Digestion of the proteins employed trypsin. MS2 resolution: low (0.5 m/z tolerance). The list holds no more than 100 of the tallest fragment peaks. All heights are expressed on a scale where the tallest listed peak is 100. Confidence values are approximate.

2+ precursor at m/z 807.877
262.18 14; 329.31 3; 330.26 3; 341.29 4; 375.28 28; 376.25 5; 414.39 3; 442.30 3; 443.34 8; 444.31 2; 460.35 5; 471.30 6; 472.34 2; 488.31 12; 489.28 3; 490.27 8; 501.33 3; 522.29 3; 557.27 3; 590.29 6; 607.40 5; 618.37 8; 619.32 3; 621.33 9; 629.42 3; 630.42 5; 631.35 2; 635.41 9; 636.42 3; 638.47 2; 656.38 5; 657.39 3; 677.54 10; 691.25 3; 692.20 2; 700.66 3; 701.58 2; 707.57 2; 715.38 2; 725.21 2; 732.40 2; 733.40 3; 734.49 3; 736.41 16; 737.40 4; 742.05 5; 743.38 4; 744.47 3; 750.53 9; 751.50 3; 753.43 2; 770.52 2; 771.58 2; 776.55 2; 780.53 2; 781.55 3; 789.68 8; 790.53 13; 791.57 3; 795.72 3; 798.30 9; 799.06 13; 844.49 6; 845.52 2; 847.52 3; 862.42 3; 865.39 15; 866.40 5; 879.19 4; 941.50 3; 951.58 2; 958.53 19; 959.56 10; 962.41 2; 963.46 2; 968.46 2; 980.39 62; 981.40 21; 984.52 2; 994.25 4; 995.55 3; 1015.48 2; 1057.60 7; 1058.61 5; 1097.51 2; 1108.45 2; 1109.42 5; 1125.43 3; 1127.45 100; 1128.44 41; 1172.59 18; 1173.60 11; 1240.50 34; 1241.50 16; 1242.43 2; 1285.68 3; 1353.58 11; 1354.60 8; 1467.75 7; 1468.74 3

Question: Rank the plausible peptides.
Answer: FNLLFDEDMDSIR 0.99

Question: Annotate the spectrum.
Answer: y4 (490.27), y5 (621.33), y6 (736.41), y7 (865.39), y8 (980.39), y9 (1127.45), y11 (1353.58), y11^2 (677.54), y12 (1467.75), b2 (262.18), b4 (488.31), b5 (635.41), b6 (750.53), b9 (1125.43), y8-H2O (962.41), y9-H2O (1109.42), b4-NH3 (471.30), b5-NH3 (618.37), b6-H2O (732.40), b6-NH3 (733.40), b7-NH3 (862.42), b9-NH3 (1108.45), a4 (460.35), a5 (607.40), y3 or b3 (375.28), y10 or b10 (1240.50), p-H2O^2 (799.06), b4+i (489.28), b5-NH3+i (619.32), b5+i (636.42), y6+i (737.40), b6+i (751.50), y7+i (866.40), y8+i (981.40), y9+i (1128.44), y11+i (1354.60), y12+i (1468.74)

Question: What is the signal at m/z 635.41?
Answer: That peak, m/z 635.41, is b5: the first 5 residues (FNLLF), charge 1+.

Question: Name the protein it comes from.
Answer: Multiple inositol polyphosphate phosphatase 1 (A0A8W8MSQ0), residues 149 to 161; number of other genes with the same peptide: 2.

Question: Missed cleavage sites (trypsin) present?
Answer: It has none.

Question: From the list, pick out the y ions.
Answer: y4, y5, y6, y7, y8, y9, y11 and y12.